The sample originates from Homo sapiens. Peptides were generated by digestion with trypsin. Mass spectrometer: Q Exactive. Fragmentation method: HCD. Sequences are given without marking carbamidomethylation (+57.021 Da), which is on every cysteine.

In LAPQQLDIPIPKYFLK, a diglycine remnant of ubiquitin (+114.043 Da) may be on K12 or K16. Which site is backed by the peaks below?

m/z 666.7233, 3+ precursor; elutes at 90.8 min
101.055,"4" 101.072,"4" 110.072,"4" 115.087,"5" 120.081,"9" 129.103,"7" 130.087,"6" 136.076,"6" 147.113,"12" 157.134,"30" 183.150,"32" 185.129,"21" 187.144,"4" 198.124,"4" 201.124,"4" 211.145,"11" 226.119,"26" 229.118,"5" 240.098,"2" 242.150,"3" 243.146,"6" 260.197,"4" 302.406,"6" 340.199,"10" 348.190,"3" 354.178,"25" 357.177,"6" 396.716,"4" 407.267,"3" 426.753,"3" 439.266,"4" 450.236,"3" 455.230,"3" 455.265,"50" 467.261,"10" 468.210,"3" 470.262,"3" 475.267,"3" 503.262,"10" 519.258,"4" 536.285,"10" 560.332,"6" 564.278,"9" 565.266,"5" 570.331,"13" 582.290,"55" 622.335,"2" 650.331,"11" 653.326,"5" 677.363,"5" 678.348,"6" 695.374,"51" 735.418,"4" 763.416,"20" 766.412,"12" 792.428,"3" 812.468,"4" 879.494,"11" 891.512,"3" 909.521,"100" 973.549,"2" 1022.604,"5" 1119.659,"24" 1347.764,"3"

The ions y1 at 147.113, y2 at 260.197 and y4 at 570.331 fit K12 and not K16. The modification sits at K12, so the peptide is LAPQQLDIPIPK(+114.04)YFLK.

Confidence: 0.99
Labelled peaks: 147.113 = y1; 260.197 = y2; 407.267 = y3; 570.331 = y4; 812.468 = y5; 909.521 = y6; 455.265 = y6²⁺; 1022.604 = y7; 1119.659 = y8; 560.332 = y8²⁺; 1347.764 = y10; 185.129 = b2; 766.412 = b7; 879.494 = b8; 129.103 = y1-H2O; 130.087 = y1-NH3; 157.134 = a2; 183.150 = int. IP-CO; 198.124 = int. PQ-CO; 201.124 = int. LD-CO; 211.145 = int. IP; 226.119 = int. PQ; 229.118 = int. LD; 242.150 = int. QL; 340.199 = int. PK(+114.04); 354.178 = int. PQQ; 357.177 = int. QLD; 467.261 = int. PQQL; 470.262 = int. QLDI; 503.262 = int. PK(+114.04)Y; 582.290 = int. PQQLD; 650.331 = int. PK(+114.04)YF; 695.374 = int. PQQLDI; 763.416 = int. PK(+114.04)YFL; 101.072 = Imm-Q; 120.081 = Imm-F; 136.076 = Imm-Y